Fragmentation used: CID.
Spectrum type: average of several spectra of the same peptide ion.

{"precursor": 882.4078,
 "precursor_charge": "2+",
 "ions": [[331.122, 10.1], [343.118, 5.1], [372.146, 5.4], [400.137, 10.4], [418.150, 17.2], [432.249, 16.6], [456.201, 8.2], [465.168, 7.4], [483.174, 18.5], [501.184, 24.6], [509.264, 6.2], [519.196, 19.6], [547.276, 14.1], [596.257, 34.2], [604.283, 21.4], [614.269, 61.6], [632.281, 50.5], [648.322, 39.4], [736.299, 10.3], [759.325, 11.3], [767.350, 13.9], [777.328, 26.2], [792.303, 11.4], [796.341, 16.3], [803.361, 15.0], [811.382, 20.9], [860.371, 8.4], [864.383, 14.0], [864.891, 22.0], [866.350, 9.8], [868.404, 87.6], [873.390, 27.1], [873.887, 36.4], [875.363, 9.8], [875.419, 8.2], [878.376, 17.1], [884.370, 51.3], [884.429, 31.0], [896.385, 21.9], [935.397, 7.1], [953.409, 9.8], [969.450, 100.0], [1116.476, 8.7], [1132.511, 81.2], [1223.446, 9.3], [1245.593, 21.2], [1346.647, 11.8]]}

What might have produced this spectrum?
SADGSTLYTGYTDGSIR
Match confidence: confident

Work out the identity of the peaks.
331.122 b4; 400.137 b5-H2O; 418.150 b5; 432.249 y4; 501.184 b6-H2O; 519.196 b6; 547.276 y5; 604.283 a7; 614.269 b7-H2O; 632.281 b7; 648.322 y6; 777.328 b8-H2O; 803.361 y15++; 811.382 y7; 868.404 y8; 873.390 prec-H2O++; 873.887 prec-NH3++; 878.376 b9-H2O; 896.385 b9; 935.397 b10-H2O; 953.409 b10; 969.450 y9; 1116.476 b11; 1132.511 y10; 1245.593 y11; 1346.647 y12